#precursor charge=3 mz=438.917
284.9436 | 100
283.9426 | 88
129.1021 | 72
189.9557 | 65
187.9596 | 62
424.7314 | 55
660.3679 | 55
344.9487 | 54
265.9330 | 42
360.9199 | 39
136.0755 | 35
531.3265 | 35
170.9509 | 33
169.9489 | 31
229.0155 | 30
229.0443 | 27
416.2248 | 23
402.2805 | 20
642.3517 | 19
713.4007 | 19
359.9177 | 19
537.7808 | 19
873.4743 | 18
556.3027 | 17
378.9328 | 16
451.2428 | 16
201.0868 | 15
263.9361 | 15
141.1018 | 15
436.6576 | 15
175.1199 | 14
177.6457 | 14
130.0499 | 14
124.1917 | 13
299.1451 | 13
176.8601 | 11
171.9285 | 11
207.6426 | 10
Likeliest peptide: KIAENVEEVKR (prob. 0.99)
Modified residues: none
Chemical formula: C56H99N17O19
Calculated mass: 1313.7303 Da
Share of listed intensity explained: 15%
Cleavages seen: 6 of 10
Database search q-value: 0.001
Protein match: Syntaxin-1A (STX1A, Q16623)
Location: 46-56
Species: Homo sapiens
Precursor neutral mass: 1313.729 Da
Residues the ladder does not order: K1-E4, V9-K10
Peak labels: [(175.1199, "y1"), (402.2805, "y3"), (531.3265, "y4"), (556.3027, "b5"), (642.3517, "y5-H2O"), (660.3679, "y5"), (873.4743, "y7")]

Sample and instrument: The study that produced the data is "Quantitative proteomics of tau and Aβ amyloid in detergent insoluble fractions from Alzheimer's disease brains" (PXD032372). The biological source of the sample is Homo sapiens. The sample: material: frontal cortex; clinical group: Alzheimer's disease. Protease used: Lys-N. Spectra from Orbitrap Eclipse, fragmentation method HCD.